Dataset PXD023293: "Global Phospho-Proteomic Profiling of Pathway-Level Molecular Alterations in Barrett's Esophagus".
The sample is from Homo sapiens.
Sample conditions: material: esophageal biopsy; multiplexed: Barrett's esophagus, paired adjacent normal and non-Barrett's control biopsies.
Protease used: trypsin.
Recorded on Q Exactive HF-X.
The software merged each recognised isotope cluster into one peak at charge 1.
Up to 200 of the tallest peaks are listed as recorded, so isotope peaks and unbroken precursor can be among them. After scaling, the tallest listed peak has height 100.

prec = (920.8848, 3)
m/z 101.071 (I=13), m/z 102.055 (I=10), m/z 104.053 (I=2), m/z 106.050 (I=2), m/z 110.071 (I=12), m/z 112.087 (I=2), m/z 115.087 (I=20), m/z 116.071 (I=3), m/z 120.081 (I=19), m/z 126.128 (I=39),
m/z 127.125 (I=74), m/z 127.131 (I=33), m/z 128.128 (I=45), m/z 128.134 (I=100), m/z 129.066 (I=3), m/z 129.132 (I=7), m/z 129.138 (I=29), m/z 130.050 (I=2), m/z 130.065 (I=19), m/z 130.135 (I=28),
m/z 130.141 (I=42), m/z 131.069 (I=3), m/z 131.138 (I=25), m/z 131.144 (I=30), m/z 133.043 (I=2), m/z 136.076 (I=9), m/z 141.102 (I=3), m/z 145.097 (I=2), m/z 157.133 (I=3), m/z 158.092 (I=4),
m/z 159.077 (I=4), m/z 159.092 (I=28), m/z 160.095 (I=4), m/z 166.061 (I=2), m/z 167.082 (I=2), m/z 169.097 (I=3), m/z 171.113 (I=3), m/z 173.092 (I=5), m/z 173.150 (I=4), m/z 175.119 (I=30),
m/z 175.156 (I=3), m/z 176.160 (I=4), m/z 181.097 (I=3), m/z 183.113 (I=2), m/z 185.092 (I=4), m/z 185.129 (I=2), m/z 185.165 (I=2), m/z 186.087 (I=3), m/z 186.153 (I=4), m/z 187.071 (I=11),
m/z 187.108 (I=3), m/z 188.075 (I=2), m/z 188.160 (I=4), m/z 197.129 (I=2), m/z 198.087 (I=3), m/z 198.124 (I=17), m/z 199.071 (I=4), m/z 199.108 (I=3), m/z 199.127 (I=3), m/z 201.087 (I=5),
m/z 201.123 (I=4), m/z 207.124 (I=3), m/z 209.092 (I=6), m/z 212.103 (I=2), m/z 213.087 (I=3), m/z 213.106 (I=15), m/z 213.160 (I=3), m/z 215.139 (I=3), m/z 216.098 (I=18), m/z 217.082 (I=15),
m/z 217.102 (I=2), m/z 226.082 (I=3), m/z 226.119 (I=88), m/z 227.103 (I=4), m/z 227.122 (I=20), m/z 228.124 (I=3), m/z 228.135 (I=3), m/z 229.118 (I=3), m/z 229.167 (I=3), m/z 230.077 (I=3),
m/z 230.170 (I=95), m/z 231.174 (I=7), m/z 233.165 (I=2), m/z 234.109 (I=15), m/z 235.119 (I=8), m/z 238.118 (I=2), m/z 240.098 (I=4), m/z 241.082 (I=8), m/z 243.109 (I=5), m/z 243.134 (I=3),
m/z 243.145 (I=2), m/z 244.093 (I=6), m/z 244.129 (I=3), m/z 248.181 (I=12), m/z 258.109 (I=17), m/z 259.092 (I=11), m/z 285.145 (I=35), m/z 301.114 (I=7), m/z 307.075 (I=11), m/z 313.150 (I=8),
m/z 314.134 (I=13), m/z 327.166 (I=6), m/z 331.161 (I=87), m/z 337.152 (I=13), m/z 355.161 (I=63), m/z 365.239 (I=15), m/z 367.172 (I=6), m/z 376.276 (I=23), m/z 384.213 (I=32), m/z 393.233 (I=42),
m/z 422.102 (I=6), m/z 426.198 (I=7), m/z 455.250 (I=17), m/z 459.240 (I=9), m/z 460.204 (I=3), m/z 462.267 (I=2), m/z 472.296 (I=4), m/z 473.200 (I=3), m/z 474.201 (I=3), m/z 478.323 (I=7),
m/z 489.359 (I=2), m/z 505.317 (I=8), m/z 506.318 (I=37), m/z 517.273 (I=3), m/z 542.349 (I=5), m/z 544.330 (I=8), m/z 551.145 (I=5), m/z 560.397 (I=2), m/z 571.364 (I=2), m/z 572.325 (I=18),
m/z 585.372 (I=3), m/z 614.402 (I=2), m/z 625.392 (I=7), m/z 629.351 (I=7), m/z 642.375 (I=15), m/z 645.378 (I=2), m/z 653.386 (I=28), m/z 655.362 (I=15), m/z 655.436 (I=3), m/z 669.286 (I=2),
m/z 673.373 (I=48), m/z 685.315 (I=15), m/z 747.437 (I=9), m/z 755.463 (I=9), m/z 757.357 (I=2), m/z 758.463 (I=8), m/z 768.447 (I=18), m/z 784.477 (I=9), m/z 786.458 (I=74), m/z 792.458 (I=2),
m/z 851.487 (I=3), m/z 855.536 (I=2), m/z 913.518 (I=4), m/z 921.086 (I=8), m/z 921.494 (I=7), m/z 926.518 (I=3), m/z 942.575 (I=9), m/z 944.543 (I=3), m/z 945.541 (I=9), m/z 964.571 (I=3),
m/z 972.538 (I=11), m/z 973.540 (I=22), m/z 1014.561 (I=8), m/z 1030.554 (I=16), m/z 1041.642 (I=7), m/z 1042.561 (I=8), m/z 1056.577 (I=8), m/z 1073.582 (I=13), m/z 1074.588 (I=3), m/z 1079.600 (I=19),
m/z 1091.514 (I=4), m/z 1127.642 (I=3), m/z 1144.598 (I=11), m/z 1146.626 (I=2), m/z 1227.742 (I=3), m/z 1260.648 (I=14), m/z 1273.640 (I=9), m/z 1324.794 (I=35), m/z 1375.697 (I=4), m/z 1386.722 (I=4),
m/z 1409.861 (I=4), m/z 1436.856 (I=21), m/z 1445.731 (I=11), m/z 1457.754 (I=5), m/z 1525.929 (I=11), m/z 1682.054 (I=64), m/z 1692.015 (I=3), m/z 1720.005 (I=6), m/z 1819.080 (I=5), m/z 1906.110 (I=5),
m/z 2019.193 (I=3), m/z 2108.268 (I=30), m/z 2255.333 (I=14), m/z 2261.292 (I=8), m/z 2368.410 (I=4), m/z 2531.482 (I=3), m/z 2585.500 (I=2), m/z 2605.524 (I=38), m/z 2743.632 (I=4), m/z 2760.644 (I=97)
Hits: {"[TMT6plex]-YIFPTLDK[TMT6plex]PSVVSLQNLIVR": "99%"}
Molecular formula: C124[13C]8H216N28[15N]2O33; Monoisotopic mass: 2759.6355 Da; Share of listed intensity explained: 44%; Backbone bonds with an ion: 15 of 19; Protein: Rho guanine nucleotide exchange factor 2 (ARHGEF2, Q92974); Observed mass: 2759.633 Da; Residues the ladder does not order: P4-T5, S10-V11, L17-V19
Fragment annotation:
mz,ion
101.071,imm(Q)
112.087,imm(R-NH3)
120.081,imm(F)
126.128,reporter
127.125,reporter
127.131,reporter
128.128,reporter
128.134,reporter
129.132,reporter
129.138,reporter
130.135,reporter
130.141,reporter
131.138,reporter
131.144,reporter
136.076,imm(Y)
158.092,y1-NH3
175.119,y1
230.170,cleaved tag
231.174,cleaved tag iso1
365.239,a1
393.233,b1
478.323,a2
506.318,b2
542.349,internal-K[TMT6plex]PS
614.402,y5
625.392,a3
653.386,b3
784.477,internal-PTLDK[TMT6plex]
851.487,b5
855.536,y7
942.575,y8
964.571,b6
1041.642,y9
1079.600,b7
1227.742,y11
1324.794,y12
1436.856,b8
1682.054,y13
1692.015,a11
1720.005,b11
1819.080,b12
1906.110,b13
2019.193,b14
2108.268,y17
2255.333,y18
2261.292,b16
2368.410,y19
2760.644,p